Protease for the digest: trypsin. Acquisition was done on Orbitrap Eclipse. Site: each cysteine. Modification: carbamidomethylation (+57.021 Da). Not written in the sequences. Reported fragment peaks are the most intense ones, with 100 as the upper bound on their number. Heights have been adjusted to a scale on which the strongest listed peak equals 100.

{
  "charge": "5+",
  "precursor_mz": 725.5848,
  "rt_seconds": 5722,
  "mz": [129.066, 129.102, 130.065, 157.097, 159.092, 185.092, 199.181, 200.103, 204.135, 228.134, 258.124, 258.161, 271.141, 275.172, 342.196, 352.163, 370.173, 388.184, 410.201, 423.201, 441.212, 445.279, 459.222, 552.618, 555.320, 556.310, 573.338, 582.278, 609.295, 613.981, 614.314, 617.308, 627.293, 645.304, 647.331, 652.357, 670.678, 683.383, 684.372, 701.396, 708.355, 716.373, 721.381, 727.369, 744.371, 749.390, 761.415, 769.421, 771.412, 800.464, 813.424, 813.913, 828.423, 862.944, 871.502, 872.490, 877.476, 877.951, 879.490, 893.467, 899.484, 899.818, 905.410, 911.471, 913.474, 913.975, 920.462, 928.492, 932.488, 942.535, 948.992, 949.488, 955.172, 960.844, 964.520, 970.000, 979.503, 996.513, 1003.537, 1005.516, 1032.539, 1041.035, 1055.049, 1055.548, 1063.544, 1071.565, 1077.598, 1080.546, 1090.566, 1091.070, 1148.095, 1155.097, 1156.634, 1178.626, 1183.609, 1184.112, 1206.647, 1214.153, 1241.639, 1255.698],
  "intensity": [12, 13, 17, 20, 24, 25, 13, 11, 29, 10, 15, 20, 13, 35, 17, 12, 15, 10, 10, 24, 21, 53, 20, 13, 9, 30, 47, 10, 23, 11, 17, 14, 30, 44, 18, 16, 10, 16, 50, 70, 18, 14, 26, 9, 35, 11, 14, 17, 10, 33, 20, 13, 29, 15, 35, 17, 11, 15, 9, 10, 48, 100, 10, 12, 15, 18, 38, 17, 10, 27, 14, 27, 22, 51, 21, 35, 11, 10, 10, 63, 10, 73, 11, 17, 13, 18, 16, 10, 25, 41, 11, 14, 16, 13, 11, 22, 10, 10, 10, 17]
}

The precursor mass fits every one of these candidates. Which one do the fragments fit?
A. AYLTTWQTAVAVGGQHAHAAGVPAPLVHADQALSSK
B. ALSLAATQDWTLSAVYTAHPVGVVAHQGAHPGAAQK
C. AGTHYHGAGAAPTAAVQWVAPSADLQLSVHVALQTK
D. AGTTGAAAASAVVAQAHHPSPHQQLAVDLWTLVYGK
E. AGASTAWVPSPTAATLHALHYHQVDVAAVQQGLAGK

The peptide is AGASTAWVPSPTAATLHALHYHQVDVAAVQQGLAGK (E).

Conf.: 90%
Annotation: b2 129.07, y1-H2O 129.10, imm. W 159.09, b3 200.10, y2 204.14, y3 275.17, b5-H2O 370.17, b5 388.18, b6-H2O 441.21, y5 445.28, b6 459.22, y6-NH3 556.31, y6 573.34, a7 617.31, b7-H2O 627.29, b7 645.30, y14-H2O++ 683.38, y7-NH3 684.37, y7 701.40, a8 716.37, b8 744.37, y8 800.46, y9 871.50, b19-H2O++ 893.47, y26+++ 899.48, y26+++ M+1 899.82, y27+++ 928.49, y10 942.54, y28+++ 960.84, y20++ 1071.57, y12 1156.63, y22++ 1178.63, y23++ 1214.15, y13 1255.70